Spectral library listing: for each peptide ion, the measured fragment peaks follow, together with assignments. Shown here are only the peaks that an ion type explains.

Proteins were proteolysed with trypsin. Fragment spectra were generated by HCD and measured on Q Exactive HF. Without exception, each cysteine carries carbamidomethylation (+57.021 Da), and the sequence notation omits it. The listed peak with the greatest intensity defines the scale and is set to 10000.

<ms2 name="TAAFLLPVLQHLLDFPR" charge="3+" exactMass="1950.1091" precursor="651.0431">
<masses>101.071 110.071 120.081 145.097 155.081 169.133 173.092 175.119 191.117 197.128 211.144 219.112 226.117 233.164 244.129 261.159 272.171 310.212 332.196 419.239 438.273 449.249 504.276 534.263 569.821 647.350 667.881 724.425 760.432 897.491 916.528 1025.549 1138.634 1334.755</masses>
<heights>1703 850 4458 7695 748 2778 10000 3162 1735 3235 612 3579 619 1437 4275 1461 966 1493 2156 4258 878 784 582 701 841 1320 4546 1168 1324 2440 586 1447 1179 2496</heights>
<label>"immonium Q" "immonium H" "immonium F" "a2" "b2-H2O" "int PV-CO" "b2" "y1" "int AF-CO" "int PV" "int LP" "int AF" "b3-H2O" "int FL-CO" "b3" "int FL" "y2" "int LPV" "int AFL" "y3" "int PVLQ" "y7 2+" "b5" "y4" "y9 2+" "y5" "y11 2+" "y12 2+" "y6" "y7" "y16-H2O 2+" "y8" "y9" "y11"</label>
</ms2>
Reliability: 0.99